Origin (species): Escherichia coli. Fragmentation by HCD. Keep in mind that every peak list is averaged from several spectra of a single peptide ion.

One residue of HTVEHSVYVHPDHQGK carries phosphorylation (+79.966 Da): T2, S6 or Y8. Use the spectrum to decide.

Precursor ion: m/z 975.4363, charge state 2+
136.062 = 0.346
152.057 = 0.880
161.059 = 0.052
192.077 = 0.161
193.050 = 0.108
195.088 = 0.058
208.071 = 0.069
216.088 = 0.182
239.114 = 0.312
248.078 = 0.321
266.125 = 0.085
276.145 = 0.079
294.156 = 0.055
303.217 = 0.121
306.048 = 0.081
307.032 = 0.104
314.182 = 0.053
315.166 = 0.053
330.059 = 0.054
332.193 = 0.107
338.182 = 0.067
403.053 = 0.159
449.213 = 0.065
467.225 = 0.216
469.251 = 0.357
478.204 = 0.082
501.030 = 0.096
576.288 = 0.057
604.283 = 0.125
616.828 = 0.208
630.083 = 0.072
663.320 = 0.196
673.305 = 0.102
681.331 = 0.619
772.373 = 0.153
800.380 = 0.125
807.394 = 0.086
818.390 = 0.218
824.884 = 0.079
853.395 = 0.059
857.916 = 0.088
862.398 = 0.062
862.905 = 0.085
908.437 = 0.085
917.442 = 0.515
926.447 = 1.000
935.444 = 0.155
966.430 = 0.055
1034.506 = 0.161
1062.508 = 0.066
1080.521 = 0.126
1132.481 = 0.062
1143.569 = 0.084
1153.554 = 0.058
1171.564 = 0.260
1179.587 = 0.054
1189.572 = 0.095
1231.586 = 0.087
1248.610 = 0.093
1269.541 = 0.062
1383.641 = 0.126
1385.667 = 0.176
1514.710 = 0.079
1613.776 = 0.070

The observation of y9 at 1080.521 and y10 at 1179.587 is consistent with S6 and inconsistent with Y8. b2 at 239.114, b4 at 467.225 and b5 at 604.283 can be explained by S6 but not by T2. It sits on S6: HTVEHS(ph)VYVHPDHQGK.

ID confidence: 0.99
Identified fragments:
| m/z | ion |
|---|---|
| 239.114 | b2 |
| 266.125 | int. HQ |
| 314.182 | y3-H2O |
| 315.166 | y3-NH3 |
| 332.193 | y3 |
| 338.182 | b3 |
| 449.213 | b4-H2O |
| 467.225 | b4 |
| 469.251 | y4 |
| 478.204 | int. PDHQ |
| 576.288 | a5 |
| 604.283 | b5 |
| 663.320 | y6-H2O |
| 673.305 | b6-H3PO4 |
| 681.331 | y6 |
| 772.373 | b7-H3PO4 |
| 800.380 | y7-H2O |
| 807.394 | y14-H3PO4^2+ |
| 818.390 | y7 |
| 824.884 | b14-H3PO4^2+ |
| 853.395 | b15-H3PO4^2+ |
| 857.916 | y15-H3PO4^2+ |
| 926.447 | precursor-H3PO4^2+ |
| 935.444 | b8-H3PO4 |
| 966.430 | precursor-H2O^2+ |
| 1034.506 | b9-H3PO4 |
| 1062.508 | y9-H2O |
| 1080.521 | y9 |
| 1132.481 | b9 |
| 1171.564 | b10-H3PO4 |
| 1179.587 | y10 |
| 1248.610 | y11-H3PO4 |
| 1269.541 | b10 |
| 1383.641 | b12-H3PO4 |
| 1385.667 | y12-H3PO4 |
| 1514.710 | y13-H3PO4 |
| 1613.776 | y14-H3PO4 |